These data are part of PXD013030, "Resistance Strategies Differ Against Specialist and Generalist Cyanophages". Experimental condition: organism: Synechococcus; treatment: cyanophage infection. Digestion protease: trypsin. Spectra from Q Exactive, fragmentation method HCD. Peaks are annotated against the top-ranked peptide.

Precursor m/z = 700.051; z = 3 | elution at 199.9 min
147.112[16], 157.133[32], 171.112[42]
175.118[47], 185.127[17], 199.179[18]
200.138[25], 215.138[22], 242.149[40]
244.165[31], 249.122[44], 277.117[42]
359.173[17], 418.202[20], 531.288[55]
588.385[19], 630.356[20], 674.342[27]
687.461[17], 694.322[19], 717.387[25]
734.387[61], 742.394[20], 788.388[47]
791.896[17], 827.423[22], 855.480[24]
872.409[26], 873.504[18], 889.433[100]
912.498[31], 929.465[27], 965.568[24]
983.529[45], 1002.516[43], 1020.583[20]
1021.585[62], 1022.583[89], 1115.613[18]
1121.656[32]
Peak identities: y1 (147.11), b2 (171.11), b3 (242.15), y2 (244.17), internal MK[Formyl]A (359.17), y6 (674.34), y7 (788.39), b9 (855.48), y8-NH3 (872.41), y8 (889.43), b10 (912.50), b11 (983.53), y9 (1002.52), y10 (1115.61)
Proposed peptide: AVAIMK[Formyl]AAAGALITNTNSQPK, very likely, 85%; something else, long shot, 15%
Formula: C90H156N26O29S
Monoisotopic mass: 2097.1252 Da
Share of listed intensity explained: 38%
Backbone bonds with an ion: 11 of 20
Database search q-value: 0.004
Order not shown by the fragments: A1-V2, I4-A9, T16-Q19